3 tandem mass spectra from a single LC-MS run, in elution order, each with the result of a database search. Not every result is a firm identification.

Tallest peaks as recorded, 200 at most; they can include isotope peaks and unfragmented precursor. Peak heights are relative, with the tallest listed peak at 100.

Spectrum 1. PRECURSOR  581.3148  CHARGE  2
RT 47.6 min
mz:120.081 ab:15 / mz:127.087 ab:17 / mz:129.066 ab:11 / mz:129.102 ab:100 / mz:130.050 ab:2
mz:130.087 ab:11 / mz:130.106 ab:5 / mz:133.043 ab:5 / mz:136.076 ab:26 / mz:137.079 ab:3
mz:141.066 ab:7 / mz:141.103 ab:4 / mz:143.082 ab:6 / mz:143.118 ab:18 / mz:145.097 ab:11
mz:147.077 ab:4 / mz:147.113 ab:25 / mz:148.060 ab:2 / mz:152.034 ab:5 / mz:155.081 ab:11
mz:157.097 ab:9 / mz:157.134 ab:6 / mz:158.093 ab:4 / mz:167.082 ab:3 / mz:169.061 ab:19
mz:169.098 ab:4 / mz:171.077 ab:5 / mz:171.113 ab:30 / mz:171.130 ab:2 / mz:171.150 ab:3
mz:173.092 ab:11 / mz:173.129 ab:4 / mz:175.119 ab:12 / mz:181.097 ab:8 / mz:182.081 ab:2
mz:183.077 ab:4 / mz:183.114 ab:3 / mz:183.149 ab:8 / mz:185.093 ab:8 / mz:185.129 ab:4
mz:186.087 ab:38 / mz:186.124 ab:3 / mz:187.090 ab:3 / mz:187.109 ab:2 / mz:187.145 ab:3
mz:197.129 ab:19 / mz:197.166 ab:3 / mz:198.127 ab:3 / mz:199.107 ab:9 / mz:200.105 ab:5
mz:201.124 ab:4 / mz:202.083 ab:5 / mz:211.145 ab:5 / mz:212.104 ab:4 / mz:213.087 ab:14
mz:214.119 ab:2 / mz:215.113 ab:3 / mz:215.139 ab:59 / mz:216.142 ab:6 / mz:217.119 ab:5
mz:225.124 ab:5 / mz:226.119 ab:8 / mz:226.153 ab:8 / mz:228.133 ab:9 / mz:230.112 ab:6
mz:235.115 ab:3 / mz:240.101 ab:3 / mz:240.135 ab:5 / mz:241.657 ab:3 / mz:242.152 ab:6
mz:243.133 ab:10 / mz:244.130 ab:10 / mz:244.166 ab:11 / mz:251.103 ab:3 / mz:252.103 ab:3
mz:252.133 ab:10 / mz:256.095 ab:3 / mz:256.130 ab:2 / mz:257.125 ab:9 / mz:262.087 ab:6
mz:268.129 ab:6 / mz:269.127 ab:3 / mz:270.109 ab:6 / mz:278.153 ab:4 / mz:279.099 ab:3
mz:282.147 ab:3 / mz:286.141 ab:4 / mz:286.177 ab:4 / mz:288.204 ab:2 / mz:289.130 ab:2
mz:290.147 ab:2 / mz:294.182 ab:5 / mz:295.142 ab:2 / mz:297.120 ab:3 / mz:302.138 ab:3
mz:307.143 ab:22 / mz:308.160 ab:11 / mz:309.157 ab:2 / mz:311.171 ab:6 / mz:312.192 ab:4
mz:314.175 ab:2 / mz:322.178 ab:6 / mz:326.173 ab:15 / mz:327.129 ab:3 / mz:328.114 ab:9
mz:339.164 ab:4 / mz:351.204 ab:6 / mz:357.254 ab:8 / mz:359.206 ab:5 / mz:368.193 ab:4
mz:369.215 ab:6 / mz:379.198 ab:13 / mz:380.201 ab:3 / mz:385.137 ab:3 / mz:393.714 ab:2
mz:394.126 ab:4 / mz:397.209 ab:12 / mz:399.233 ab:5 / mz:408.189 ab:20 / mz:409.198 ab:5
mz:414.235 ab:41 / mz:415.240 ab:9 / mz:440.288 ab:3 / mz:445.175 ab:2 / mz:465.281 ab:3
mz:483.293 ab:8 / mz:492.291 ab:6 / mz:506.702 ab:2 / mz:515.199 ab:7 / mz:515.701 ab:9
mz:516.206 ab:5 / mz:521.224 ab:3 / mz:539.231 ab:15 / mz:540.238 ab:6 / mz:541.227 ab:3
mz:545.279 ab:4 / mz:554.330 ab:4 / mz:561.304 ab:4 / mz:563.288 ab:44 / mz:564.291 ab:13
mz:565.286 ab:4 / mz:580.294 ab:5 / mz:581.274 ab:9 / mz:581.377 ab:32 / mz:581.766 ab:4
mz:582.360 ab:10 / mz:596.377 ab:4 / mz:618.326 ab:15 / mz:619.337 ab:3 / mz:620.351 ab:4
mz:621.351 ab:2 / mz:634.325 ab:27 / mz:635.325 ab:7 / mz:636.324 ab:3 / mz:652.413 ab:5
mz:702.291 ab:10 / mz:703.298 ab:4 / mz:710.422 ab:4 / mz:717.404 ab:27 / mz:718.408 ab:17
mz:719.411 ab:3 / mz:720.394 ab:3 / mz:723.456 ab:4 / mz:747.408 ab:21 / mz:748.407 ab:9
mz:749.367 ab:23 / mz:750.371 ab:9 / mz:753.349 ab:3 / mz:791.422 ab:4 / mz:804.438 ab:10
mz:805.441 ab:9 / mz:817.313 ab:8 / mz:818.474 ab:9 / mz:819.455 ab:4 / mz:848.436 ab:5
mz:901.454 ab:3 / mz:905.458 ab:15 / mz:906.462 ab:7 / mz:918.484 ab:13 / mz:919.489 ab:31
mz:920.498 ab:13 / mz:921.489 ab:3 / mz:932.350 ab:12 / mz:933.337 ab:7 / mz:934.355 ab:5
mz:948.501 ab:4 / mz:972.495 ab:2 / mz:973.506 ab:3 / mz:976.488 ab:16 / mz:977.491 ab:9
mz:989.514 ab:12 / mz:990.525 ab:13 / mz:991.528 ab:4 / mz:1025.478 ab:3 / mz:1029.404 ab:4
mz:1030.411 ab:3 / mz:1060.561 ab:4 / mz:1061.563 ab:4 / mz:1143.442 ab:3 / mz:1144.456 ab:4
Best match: VAANSPQGFLR isolated at M+2
Conf.: 80%
Competing matches: anything else (prob. 20%)
Peak annotations:
| m/z | ion |
|---|---|
| 120.08 | immonium F |
| 143.12 | a2 |
| 158.09 | y1-NH3 |
| 171.11 | b2 |
| 175.12 | y1 |
| 242.15 | b3 |
| 288.20 | y2 |
| 339.16 | b4-NH3 |
| 359.21 | y6++ |
| 393.71 | y7-H2O++ |
| 492.29 | y4 |
| 620.35 | y5 |
| 621.35 | y5 isotope |
| 717.40 | y6 |
| 718.41 | y6 isotope |
| 719.41 | y6 2nd isotope |
| 804.44 | y7 |
| 805.44 | y7 isotope |
| 901.45 | y8-NH3 |
| 918.48 | y8 |
| 919.49 | y8 isotope |
| 920.50 | y8 2nd isotope |
| 972.50 | y9-NH3 |
| 973.51 | y9-NH3 isotope |
| 989.51 | y9 |
| 990.53 | y9 isotope |
| 991.53 | y9 2nd isotope |
| 1060.56 | y10 |
| 1061.56 | y10 isotope |

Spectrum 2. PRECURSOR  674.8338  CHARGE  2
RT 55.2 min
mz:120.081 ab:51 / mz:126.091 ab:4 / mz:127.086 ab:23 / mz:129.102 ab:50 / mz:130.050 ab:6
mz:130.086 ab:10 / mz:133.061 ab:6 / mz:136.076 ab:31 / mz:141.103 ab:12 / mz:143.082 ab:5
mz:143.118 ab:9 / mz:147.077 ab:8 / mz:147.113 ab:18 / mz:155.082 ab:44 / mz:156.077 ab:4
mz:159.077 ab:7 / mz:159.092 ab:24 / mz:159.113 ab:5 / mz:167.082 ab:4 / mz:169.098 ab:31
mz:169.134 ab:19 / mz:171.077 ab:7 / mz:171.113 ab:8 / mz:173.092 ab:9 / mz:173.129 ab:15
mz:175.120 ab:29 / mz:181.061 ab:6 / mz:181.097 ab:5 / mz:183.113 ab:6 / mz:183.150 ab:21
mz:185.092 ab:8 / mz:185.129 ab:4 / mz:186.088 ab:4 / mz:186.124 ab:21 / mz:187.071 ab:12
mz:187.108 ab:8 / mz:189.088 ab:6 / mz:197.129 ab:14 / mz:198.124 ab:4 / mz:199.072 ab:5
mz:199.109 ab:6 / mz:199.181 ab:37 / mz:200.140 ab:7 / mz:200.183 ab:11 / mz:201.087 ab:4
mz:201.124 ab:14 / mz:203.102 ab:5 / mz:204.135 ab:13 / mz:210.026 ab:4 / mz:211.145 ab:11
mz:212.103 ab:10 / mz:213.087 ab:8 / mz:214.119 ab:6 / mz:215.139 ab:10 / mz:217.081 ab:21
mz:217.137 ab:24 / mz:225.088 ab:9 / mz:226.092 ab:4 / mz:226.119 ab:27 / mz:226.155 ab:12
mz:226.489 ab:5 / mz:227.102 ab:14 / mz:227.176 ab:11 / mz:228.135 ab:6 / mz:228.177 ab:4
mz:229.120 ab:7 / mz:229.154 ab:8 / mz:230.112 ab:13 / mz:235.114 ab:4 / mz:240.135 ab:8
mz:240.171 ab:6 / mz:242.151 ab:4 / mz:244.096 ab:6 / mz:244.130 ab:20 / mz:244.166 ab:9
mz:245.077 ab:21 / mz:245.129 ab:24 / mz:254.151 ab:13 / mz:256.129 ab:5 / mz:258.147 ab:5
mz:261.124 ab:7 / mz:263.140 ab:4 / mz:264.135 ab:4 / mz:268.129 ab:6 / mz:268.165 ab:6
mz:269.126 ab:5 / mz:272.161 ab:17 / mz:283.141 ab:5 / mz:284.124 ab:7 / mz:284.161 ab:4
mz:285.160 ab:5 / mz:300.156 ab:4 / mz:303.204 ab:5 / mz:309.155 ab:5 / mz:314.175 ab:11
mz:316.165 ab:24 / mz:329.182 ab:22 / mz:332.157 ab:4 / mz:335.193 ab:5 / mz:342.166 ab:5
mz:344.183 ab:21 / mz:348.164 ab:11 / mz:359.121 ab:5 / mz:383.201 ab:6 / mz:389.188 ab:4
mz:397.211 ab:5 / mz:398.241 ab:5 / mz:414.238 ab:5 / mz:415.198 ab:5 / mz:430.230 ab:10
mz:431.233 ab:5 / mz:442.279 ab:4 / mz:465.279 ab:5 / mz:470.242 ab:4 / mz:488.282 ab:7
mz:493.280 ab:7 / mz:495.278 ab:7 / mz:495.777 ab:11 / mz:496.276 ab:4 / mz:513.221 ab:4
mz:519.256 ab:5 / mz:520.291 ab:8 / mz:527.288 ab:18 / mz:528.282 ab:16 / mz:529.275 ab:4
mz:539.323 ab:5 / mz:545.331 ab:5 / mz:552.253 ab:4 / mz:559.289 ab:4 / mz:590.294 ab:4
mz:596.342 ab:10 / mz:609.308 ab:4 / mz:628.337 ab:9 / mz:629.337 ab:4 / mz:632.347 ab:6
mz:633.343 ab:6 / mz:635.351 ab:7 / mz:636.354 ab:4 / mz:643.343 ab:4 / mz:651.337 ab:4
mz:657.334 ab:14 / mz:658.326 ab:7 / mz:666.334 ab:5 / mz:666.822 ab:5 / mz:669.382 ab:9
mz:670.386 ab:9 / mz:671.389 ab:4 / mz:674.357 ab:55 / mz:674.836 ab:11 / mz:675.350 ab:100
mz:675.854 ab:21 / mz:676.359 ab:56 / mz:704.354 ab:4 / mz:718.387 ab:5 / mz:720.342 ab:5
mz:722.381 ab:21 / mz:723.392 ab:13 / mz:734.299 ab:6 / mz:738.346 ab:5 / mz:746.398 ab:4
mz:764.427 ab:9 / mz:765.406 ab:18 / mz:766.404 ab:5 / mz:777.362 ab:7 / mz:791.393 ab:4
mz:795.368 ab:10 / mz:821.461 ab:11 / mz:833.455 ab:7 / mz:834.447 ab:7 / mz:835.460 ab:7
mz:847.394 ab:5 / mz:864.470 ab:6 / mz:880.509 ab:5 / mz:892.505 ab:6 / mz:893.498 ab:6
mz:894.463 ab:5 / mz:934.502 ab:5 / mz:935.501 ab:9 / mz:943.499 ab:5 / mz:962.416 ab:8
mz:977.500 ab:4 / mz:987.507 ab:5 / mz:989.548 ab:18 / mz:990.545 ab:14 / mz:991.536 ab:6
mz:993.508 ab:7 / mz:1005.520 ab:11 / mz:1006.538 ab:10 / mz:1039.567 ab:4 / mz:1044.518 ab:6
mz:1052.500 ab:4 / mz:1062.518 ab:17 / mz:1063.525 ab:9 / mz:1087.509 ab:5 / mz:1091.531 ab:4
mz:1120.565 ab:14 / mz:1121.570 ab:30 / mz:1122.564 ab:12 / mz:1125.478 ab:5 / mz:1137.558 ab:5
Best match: DENPGISFGQVGK isolated at M+1
Conf.: 98%
Bond coverage: 9 of 12
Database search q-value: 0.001
Stretches of unproven order: D1-E2, P4-G5, G9-Q10
Peak annotations:
| m/z | ion |
|---|---|
| 120.08 | immonium F |
| 129.10 | y1-H2O |
| 130.09 | y1-NH3 |
| 147.11 | y1 |
| 186.12 | y2-H2O |
| 187.11 | y2-NH3 |
| 204.14 | y2 |
| 217.08 | a2 |
| 245.08 | b2 |
| 303.20 | y3 |
| 359.12 | b3 |
| 414.24 | y4-NH3 |
| 488.28 | y5 |
| 495.28 | y10++ |
| 495.78 | y10++ isotope |
| 496.28 | y10++ 2nd isotope |
| 635.35 | y6 |
| 636.35 | y6 isotope |
| 722.38 | y7 |
| 835.46 | y8 |
| 989.55 | y10 |
| 990.55 | y10 isotope |

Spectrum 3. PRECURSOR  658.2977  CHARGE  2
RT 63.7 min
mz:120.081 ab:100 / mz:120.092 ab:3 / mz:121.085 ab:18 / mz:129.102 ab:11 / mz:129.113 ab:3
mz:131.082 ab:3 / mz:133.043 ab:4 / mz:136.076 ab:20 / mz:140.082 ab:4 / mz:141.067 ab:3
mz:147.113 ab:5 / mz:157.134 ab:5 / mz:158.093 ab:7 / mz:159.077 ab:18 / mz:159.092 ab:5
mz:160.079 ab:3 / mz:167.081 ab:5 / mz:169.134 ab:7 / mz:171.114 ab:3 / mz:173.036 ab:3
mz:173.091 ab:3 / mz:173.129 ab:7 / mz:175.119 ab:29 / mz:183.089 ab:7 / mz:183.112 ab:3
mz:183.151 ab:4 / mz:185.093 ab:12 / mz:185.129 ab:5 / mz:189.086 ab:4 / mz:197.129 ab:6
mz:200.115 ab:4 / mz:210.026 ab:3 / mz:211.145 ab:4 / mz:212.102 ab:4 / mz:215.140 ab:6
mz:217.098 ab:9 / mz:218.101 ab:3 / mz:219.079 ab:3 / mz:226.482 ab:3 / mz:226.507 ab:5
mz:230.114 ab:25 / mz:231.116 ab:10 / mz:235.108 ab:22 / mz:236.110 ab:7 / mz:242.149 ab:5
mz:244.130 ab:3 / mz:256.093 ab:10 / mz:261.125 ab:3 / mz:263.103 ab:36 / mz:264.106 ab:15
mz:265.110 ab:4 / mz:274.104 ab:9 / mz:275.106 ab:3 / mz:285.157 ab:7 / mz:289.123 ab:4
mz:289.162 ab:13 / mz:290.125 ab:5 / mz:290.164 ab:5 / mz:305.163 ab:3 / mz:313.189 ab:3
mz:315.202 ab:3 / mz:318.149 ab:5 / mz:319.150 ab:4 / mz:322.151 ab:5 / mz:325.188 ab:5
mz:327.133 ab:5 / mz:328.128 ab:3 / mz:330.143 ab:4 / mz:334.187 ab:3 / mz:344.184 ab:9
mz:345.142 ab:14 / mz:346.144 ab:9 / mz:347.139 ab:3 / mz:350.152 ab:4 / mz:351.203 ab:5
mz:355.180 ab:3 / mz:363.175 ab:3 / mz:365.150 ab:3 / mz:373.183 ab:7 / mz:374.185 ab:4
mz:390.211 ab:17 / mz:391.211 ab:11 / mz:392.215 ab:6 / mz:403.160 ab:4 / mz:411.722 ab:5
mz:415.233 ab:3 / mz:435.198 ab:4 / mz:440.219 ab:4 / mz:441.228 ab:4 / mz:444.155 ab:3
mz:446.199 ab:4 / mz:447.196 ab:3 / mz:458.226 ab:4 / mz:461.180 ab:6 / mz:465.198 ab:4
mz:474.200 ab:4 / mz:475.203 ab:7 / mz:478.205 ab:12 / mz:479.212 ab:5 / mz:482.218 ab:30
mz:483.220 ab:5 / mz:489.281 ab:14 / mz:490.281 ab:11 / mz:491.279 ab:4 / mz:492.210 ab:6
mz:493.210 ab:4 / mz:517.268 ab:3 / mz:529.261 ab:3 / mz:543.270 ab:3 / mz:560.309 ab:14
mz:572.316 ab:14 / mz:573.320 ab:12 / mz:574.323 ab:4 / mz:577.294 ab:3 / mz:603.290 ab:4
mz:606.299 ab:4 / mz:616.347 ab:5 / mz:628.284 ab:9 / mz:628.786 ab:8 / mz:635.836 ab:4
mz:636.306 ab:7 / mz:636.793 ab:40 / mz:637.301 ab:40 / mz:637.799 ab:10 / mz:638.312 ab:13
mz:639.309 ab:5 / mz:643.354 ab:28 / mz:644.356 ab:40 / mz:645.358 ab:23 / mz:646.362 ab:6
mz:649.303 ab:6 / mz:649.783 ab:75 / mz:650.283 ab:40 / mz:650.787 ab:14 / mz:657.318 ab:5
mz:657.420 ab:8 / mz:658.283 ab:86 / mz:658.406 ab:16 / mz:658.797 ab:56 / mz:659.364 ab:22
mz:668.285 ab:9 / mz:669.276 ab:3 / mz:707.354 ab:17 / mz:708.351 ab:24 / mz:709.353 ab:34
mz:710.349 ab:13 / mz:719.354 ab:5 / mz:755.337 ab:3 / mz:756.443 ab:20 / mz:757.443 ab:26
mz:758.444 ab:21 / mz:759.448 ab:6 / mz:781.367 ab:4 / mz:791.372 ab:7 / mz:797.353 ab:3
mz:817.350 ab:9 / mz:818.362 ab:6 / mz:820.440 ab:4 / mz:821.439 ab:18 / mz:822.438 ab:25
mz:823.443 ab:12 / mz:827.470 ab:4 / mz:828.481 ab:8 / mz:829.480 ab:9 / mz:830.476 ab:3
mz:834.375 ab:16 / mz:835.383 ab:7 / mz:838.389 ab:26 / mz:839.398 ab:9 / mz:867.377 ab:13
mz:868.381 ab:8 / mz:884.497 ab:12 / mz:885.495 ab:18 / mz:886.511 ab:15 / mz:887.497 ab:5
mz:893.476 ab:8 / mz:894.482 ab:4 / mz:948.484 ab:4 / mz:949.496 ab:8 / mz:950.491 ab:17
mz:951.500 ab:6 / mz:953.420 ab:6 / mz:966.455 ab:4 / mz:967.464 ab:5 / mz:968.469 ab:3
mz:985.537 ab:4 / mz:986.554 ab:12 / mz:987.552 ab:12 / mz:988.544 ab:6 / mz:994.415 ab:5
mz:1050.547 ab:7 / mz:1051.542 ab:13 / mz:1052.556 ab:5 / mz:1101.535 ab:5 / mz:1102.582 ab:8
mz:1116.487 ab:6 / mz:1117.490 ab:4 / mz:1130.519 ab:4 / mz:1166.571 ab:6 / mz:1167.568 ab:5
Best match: [+43.0058]-RYDGIADC[+57.0215]FR
Conf.: 85%
Competing matches: anything else (prob. 15%)
Bond coverage: 9 of 9
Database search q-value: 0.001
Stretches of unproven order: none
Peak annotations:
| m/z | ion |
|---|---|
| 120.08 | immonium F |
| 121.09 | immonium F isotope |
| 129.11 | immonium R |
| 133.04 | immonium C(cam) |
| 136.08 | immonium Y |
| 158.09 | y1-NH3 |
| 175.12 | y1 |
| 200.12 | b1 |
| 242.15 | internal GIA |
| 305.16 | y2-NH3 |
| 363.18 | b2 |
| 461.18 | b3-NH3 |
| 465.20 | y3-NH3 |
| 478.21 | b3 |
| 479.21 | b3 isotope |
| 482.22 | y3 |
| 483.22 | y3 isotope |
| 649.78 | prec-NH3++ |
| 650.28 | prec-NH3++ isotope |
| 650.79 | prec-NH3++ 2nd isotope |
| 668.29 | y5 |
| 719.35 | b6 |
| 781.37 | y6 |
| 817.35 | b7-NH3 |
| 834.38 | b7 |
| 835.38 | b7 isotope |
| 838.39 | y7 |
| 839.40 | y7 isotope |
| 953.42 | y8 |
| 994.42 | b8 |
| 1116.49 | y9 |
| 1117.49 | y9 isotope |

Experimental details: Sample organism: Sporothrix sp. EVs lyophilized, bead-lysed in 8 M urea, reduced (DTT), alkylated (iodoacetamide), trypsin-digested, stage-tip desalted; nanoLC C18 90-min gradient on Orbitrap Exploris 480, DDA with HCD. Peptides were produced with trypsin as the protease. The peptide ions were fragmented by HCD; the mass spectrometer was Orbitrap Exploris 480.